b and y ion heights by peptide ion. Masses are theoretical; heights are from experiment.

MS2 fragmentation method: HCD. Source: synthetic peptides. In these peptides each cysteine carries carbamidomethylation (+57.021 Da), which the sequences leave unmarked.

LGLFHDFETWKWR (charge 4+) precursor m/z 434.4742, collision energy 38
  (489.293, 100%) (y3)
  (361.198, 92%) (y2)
  (675.373, 53%) (y4)
  (175.119, 50%) (y1)
  (776.420, 43%) (y5)
  (1167.558, 41%) (y8)
  (1052.531, 36%) (y7)
  (652.812, 31%) (y9 2+)
  (905.463, 28%) (y6)
  (435.544, 23%) (y9 3+)
  (171.113, 18%) (b2)
  (584.283, 14%) (y8 2+)
  (388.714, 7%) (y5 2+)
  (526.769, 7%) (y7 2+)
  (484.567, 4%) (y10 3+)
  (338.190, 4%) (y4 2+)
  (726.346, 4%) (y10 2+)
  (245.150, 4%) (y3 2+)
  (453.235, 2%) (y6 2+)

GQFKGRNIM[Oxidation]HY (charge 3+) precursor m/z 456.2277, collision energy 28
  (591.298, 100%) (y9 2+)
  (593.301, 41%) (b10 2+)
  (186.087, 37%) (b2)
  (182.081, 35%) (y1)
  (517.764, 29%) (y8 2+)
  (453.716, 23%) (y7 2+)
  (518.272, 15%) (b5)
  (319.140, 14%) (y2)
  (524.771, 10%) (b9 2+)
  (1048.536, 3%) (b9)
  (333.156, 3%) (b3)
  (337.690, 2%) (b6 2+)
  (394.712, 2%) (b7 2+)
  (466.175, 2%) (y3)
  (906.425, 1%) (y7)
  (425.205, 1%) (y6 2+)

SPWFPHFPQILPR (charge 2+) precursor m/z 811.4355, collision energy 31
  (1104.631, 100%) (y9)
  (371.171, 46%) (b3)
  (723.451, 42%) (y6)
  (552.819, 26%) (y9 2+)
  (870.520, 19%) (y7)
  (518.240, 16%) (b4)
  (504.293, 15%) (y8 2+)
  (1251.700, 14%) (y10)
  (626.353, 13%) (y10 2+)
  (1007.578, 12%) (y8)
  (185.092, 9%) (b2)
  (272.172, 7%) (y2)
  (1437.779, 5%) (y11)
  (899.420, 5%) (b7)
  (719.393, 5%) (y11 2+)
  (385.256, 4%) (y3)
  (767.919, 4%) (y12 2+)
  (175.119, 3%) (y1)
  (752.352, 2%) (b6)
  (498.340, 1%) (y4)
  (615.293, 1%) (b5)
  (1350.699, 1%) (b11)
  (1237.615, 1%) (b10)
  (362.229, 1%) (y6 2+)

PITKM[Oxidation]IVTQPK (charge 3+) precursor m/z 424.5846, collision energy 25
  (531.305, 100%) (y9 2+)
  (587.847, 58%) (y10 2+)
  (473.272, 54%) (y4)
  (572.340, 39%) (y5)
  (244.166, 34%) (y2)
  (685.424, 19%) (y6)
  (211.144, 16%) (b2)
  (350.707, 16%) (b6 2+)
  (832.460, 14%) (y7)
  (480.781, 13%) (y8 2+)
  (440.287, 12%) (b4)
  (400.241, 10%) (b7 2+)
  (700.406, 6%) (b6)
  (587.322, 5%) (b5)
  (294.165, 5%) (b5 2+)
  (514.794, 4%) (b9 2+)
  (312.192, 4%) (b3)
  (416.733, 3%) (y7 2+)
  (147.113, 3%) (y1)
  (372.224, 3%) (y3)
  (286.674, 1%) (y5 2+)
  (960.555, 1%) (y8)
  (450.765, 1%) (b8 2+)
  (799.475, 1%) (b7)

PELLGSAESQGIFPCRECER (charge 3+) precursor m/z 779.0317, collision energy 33
  (941.912, 100%) (y16 2+)
  (227.103, 72%) (b2)
  (998.454, 52%) (y17 2+)
  (340.187, 52%) (b3)
  (1054.996, 45%) (y18 2+)
  (913.401, 19%) (y15 2+)
  (1119.518, 17%) (y19 2+)
  (769.846, 15%) (y12 2+)
  (869.885, 13%) (y14 2+)
  (834.367, 8%) (y13 2+)
  (175.119, 7%) (y1)
  (453.271, 4%) (b4)
  (662.300, 3%) (y10 2+)
  (464.192, 3%) (y3)
  (577.247, 3%) (y8 2+)
  (726.330, 2%) (y11 2+)
  (503.713, 2%) (y7 2+)
  (593.235, 1%) (y4)
  (1006.419, 1%) (y7)
  (304.162, 1%) (y2)
  (633.790, 1%) (y9 2+)
  (510.292, 1%) (b5)
  (797.404, 1%) (b8)
  (909.367, 1%) (y6)
  (749.336, 1%) (y5)
  (597.324, 1%) (b6)
  (1153.488, 1%) (y8)

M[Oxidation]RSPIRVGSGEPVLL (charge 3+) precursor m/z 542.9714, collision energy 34
  (691.864, 100%) (b13 2+)
  (593.803, 97%) (b11 2+)
  (245.186, 28%) (y2)
  (132.102, 21%) (y1)
  (748.406, 21%) (b14 2+)
  (642.330, 20%) (b12 2+)
  (529.282, 7%) (b10 2+)
  (500.771, 2%) (b9 2+)
  (379.211, 1%) (b6 2+)
  (441.307, 1%) (y4)
  (391.176, 1%) (b3)
  (304.144, 1%) (b2)
  (601.313, 1%) (b5)
  (757.414, 1%) (b6)
  (457.255, 1%) (b8 2+)

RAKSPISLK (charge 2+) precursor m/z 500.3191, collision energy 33
  (147.113, 100%) (y1)
  (347.229, 39%) (y3)
  (653.409, 38%) (b6)
  (853.525, 35%) (b8)
  (260.197, 35%) (y2)
  (740.441, 30%) (b7)
  (427.266, 19%) (b8 2+)
  (370.724, 13%) (b7 2+)
  (443.272, 10%) (b4)
  (270.666, 9%) (b5 2+)
  (327.208, 9%) (b6 2+)
  (356.240, 8%) (b3)
  (557.366, 6%) (y5)
  (843.530, 4%) (y8)
  (644.398, 4%) (y6)
  (540.325, 3%) (b5)
  (772.493, 2%) (y7)

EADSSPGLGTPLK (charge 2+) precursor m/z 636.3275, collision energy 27
  (782.477, 100%) (y8)
  (391.742, 21%) (y8 2+)
  (357.250, 20%) (y3)
  (1071.568, 18%) (y11)
  (869.509, 18%) (y9)
  (515.319, 14%) (y5)
  (956.541, 12%) (y10)
  (685.424, 8%) (y7)
  (201.087, 7%) (b2)
  (490.178, 5%) (b5)
  (435.258, 4%) (y9 2+)
  (147.113, 4%) (y1)
  (316.114, 4%) (b3)
  (458.297, 4%) (y4)
  (628.403, 3%) (y6)
  (403.146, 2%) (b4)
  (1142.605, 1%) (y12)
  (757.336, 1%) (b8)
  (915.405, 1%) (b10)
  (260.197, 1%) (y2)
  (571.806, 1%) (y12 2+)
  (814.358, 1%) (b9)
  (644.252, 1%) (b7)
  (536.288, 1%) (y11 2+)